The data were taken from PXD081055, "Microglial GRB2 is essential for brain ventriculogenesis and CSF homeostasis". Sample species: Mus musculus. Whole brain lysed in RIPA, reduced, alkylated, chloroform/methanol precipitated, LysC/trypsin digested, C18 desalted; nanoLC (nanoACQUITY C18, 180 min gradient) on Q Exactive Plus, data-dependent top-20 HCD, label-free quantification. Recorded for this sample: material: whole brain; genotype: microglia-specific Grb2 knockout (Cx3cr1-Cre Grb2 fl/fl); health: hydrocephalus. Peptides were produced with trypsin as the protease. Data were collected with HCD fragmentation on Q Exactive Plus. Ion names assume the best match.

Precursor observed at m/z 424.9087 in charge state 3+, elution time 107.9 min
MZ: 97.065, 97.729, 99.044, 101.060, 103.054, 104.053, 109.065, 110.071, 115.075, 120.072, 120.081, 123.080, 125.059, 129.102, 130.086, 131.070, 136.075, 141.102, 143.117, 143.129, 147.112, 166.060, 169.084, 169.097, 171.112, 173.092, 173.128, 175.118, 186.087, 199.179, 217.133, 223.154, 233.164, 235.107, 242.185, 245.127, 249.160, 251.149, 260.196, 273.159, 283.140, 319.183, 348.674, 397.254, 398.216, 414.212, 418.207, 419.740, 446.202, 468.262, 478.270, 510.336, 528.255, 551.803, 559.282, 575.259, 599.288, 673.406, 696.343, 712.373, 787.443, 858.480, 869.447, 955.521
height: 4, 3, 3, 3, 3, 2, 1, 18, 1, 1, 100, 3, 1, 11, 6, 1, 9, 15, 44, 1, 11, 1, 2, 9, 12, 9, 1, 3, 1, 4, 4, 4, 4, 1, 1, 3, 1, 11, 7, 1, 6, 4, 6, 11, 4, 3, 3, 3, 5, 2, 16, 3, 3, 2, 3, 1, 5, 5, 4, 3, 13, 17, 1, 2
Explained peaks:
  120.08 F immonium
  143.12 a2
  110.07 H immonium
  858.48 y7
  478.27 y8^2+
  141.10 PA-CO internal
  787.44 y6
  171.11 b2
  397.25 y3
  147.11 y1
  129.10 y1-H2O
  251.15 IH internal
  169.10 PA internal
  136.08 Y immonium
  260.20 y2
  130.09 y1-NH3
  283.14 PAN internal
  673.41 y5
  446.20 PANY internal
  696.34 PANYIH internal
  223.15 IH-CO internal
  217.13 FP-CO internal
  319.18 y8^3+
  510.34 y4
  528.26 NYIH internal
  414.21 YIH internal
  245.13 FP internal
  559.28 PANYI internal
  468.26 b5-H2O
  551.80 y9^2+
  242.19 y2-H2O
  186.09 AN internal
Peptide: GLFPANYIHLK [99%]
Molecular formula: C62H93N15O14
Calculated mass: 1271.7026 Da
Explained intensity: 81%
Bonds covered: 9 of 10
Protein match: Dedicator of cytokinesis protein 3 (Dock3, Q8CIQ7)
Location: 55-65
Species: Mus musculus
Measured neutral mass: 1271.704 Da